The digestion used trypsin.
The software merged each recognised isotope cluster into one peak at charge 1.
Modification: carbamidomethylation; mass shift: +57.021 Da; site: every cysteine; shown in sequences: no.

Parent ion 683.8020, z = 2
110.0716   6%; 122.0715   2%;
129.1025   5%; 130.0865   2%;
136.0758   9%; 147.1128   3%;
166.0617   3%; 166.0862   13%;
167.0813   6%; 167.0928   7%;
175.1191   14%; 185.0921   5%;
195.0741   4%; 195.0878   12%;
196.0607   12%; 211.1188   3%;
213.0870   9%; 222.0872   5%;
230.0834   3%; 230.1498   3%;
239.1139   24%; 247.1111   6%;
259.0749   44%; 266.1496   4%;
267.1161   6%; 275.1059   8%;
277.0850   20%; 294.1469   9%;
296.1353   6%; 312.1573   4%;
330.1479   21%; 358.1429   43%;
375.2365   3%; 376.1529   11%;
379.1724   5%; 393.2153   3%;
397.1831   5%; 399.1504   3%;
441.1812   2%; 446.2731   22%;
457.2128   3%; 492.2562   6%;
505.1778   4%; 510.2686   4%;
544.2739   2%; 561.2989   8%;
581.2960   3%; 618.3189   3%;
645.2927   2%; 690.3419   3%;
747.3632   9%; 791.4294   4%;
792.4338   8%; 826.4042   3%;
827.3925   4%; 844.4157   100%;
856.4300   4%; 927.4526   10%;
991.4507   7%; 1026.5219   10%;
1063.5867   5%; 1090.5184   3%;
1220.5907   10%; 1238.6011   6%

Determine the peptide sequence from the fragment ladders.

The precursor has m/z 683.8020 and charge 2+, which gives a neutral mass of 1365.589 Da.

Starting from water plus a proton (19.018), the y series reads from the C-terminus:
y1 175.1191: +156.1013 = R
y3 375.2365: +200.1174 = a mass that would fit L/I + S, or T + V
y4 446.2731: +71.0366 = A
y5 561.2989: +115.0258 = D
y6 690.3419: +129.0430 = E
y7 747.3632: +57.0213 = G
y8 844.4157: +97.0525 = P
y9 991.4507: +147.0350 = M(+15.99)
y10 1090.5184: +99.0677 = V
Gap from the last y ion to MH+: 276.08 = a mass that would fit E + M(+15.99)

The b series goes from the N-terminus, and its starting value is a proton (1.007):
b2 277.0850: +276.0777 = a mass that would fit E + M(+15.99)
b3 376.1529: +99.0679 = V

The steps fix [gap 276.0777]VM(+15.99)PGEDA[gap 200.1174]R, where a mass stands for residues that they leave open.

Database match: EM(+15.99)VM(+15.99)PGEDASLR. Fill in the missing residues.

276.0777 Da is EM(+15.99), whose residues add up to 276.078.
200.1174 Da is SL, whose residues add up to 200.116.
Calculated mass 1365.590 Da; observed 1365.589 Da.

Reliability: firm
Explained peaks: 175.1191 y1 +R, 375.2365 y3 +SL, 446.2731 y4 +A, 561.2989 y5 +D, 690.3419 y6 +E, 747.3632 y7 +G, 844.4157 y8 +P, 991.4507 y9 +M(+15.99), 1090.5184 y10 +V, 277.0850 b2 +EM(+15.99), 376.1529 b3 +V, 544.2739 y5-NH3, 826.4042 y8-H2O, 827.3925 y8-NH3, 927.4526 y9-CH4SO, 1026.5219 y10-CH4SO, 213.0870 b2-CH4SO, 259.0749 b2-H2O, 312.1573 b3-CH4SO, 358.1429 b3-H2O, 505.1778 b4-H2O, 247.1111 int. M(+15.99)V, 399.1504 int. PGED